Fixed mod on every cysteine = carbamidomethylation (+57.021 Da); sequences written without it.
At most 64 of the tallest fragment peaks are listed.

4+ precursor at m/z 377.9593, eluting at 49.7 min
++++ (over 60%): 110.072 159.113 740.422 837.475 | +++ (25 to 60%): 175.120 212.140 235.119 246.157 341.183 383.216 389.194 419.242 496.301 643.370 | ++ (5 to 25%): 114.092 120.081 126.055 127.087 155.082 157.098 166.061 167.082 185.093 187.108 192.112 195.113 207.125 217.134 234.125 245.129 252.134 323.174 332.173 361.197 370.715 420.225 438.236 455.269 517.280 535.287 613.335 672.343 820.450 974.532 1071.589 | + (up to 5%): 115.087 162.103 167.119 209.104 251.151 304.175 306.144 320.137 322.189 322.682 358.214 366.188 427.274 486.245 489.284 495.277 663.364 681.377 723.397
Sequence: PSVGPPHPPFLHAR
Conf.: almost certain, 99%
Elemental formula: C71H105N21O16
Calculated monoisotopic mass: 1507.8048 Da
Mass error: +2.2 ppm
Matched intensity: 88%
Bond coverage: 12 of 13
Measured neutral mass: 1507.808 Da
Peak annotations:
175.120 → y(1)+
246.157 → y(2)+
383.216 → y(3)+
192.112 → y(3)++
496.301 → y(4)+
643.370 → y(5)+
322.189 → y(5)++
740.422 → y(6)+
370.715 → y(6)++
837.475 → y(7)+
419.242 → y(7)++
974.532 → y(8)+
1071.589 → y(9)+
613.335 → y(11)++
185.093 → b(2)+
341.183 → b(4)+
438.236 → b(5)+
535.287 → b(6)+
672.343 → b(7)+
366.188 → y(3)-NH3+
723.397 → y(6)-NH3+
820.450 → y(7)-NH3+
167.082 → b(2)-H2O+
323.174 → b(4)-H2O+
420.225 → b(5)-H2O+
517.280 → b(6)-H2O+
157.098 → a(2)+
127.087 → int. GP-CO
155.082 → int. GP
159.113 → int. SV-CO
167.119 → int. PP-CO
187.108 → int. SV
195.113 → int. PP
207.125 → int. PH-CO
209.104 → int. HA
217.134 → int. PF-CO
235.119 → int. PH
245.129 → int. PF
251.151 → int. LH
252.134 → int. GPP
332.173 → int. PPH
358.214 → int. PFL
389.194 → int. GPPH
455.269 → int. PPFL
495.277 → int. PFLH
663.364 → int. PPFLHA
110.072 → imm(H)
120.081 → imm(F)

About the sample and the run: Sample organism: Homo sapiens. How were the ions fragmented? By HCD.